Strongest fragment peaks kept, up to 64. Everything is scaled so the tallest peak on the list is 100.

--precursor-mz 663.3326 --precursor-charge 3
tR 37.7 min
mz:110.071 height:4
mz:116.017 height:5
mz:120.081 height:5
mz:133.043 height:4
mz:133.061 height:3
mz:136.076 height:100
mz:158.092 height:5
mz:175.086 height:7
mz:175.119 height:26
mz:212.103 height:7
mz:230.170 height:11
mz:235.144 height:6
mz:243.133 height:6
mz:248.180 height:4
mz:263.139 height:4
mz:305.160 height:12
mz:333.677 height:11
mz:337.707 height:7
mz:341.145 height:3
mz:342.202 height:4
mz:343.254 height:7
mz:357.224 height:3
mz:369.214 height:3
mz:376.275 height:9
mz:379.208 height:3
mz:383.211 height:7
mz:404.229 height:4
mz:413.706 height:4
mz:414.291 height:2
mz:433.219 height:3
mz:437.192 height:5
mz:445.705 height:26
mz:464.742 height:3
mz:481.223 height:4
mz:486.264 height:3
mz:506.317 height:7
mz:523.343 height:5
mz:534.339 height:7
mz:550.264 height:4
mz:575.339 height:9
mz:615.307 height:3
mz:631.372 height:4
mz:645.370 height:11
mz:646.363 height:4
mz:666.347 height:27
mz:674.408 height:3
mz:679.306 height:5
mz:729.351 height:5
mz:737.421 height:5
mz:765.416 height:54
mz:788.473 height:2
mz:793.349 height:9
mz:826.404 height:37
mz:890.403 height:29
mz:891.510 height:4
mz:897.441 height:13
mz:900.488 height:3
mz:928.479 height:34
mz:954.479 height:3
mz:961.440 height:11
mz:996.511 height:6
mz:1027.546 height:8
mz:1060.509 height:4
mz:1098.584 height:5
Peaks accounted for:
175.119 y1
550.264 y4
679.306 y5
793.349 y6
890.403 y7
445.705 y7 2+
961.440 y8
481.223 y8 2+
1060.509 y9
343.254 b1
506.317 b2
666.347 b3
765.416 b4
928.479 b5
1027.546 b6
1098.584 b7
158.092 y1-NH3
357.224 y3-CH4SO
486.264 y4-CH4SO
615.307 y5-CH4SO
729.351 y6-CH4SO
826.404 y7-CH4SO
413.706 y7-CH4SO 2+
437.192 y7-NH3 2+
897.441 y8-CH4SO
996.511 y9-CH4SO
737.421 a4
900.488 a5
212.103 int. PN
235.144 int. VY-CO
263.139 int. VY
341.145 int. PNE
133.043 immonium C(cam)
136.076 immonium Y
230.170 whole tag
Top hit: [TMT6plex]-IYC[Carbamidomethyl]VYVAPNEEM[Oxidation]VR (99%)
Modifications: a TMT 6/10/11-plex tag on the N-terminus, carbamidomethylation on C3 and oxidation on M12 | Monoisotopic mass: 1986.9746 Da | Intensity explained: 76% | Cleavages seen: 11 of 13 | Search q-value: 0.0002 | Source protein: DUF4242 domain-containing protein (DQK91_01480, A0A6P1ZKZ9) | Organism: Oceanidesulfovibrio marinus

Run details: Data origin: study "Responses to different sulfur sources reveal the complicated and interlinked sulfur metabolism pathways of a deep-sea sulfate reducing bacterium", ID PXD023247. The biological source of the sample is Oceanidesulfovibrio marinus. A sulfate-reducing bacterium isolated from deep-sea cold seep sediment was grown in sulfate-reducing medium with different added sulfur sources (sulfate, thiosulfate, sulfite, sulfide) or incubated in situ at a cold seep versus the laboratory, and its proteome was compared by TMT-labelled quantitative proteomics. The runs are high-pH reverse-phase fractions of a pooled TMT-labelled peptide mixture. Digestion enzyme: trypsin. The measurements used Q Exactive Plus as the mass spectrometer and HCD for fragmentation.